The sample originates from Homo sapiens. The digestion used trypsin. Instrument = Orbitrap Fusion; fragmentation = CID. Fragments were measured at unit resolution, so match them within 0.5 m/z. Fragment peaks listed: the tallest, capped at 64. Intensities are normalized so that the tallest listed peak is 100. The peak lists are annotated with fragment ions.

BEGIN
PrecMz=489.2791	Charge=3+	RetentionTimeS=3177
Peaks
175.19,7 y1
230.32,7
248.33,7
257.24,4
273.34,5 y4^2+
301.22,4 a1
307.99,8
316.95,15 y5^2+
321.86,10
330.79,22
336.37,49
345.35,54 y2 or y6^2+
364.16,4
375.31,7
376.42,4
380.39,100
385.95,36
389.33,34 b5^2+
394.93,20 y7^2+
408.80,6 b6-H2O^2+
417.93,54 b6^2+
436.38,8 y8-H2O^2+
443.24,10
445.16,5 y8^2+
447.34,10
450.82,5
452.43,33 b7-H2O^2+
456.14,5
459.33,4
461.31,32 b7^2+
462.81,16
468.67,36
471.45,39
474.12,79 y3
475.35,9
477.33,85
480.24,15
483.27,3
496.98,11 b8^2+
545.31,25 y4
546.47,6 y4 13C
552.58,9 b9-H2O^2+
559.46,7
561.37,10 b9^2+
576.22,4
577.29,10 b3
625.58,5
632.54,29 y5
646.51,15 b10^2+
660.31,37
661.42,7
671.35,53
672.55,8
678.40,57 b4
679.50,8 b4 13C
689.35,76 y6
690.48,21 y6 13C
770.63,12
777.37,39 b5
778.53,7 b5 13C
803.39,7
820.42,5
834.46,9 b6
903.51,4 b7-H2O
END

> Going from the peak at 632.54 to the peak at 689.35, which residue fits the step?
The gap is 56.81, which matches glycine (G), residue mass 57.02.

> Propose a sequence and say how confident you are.
[+229.1629]-VFTTVGSAEK[+42.0106]R - confident

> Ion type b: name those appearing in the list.
b3, b4, b5, b6, b7, b8, b9 and b10.

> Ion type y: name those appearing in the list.
y1, y3, y4, y5, y6, y7 and y8.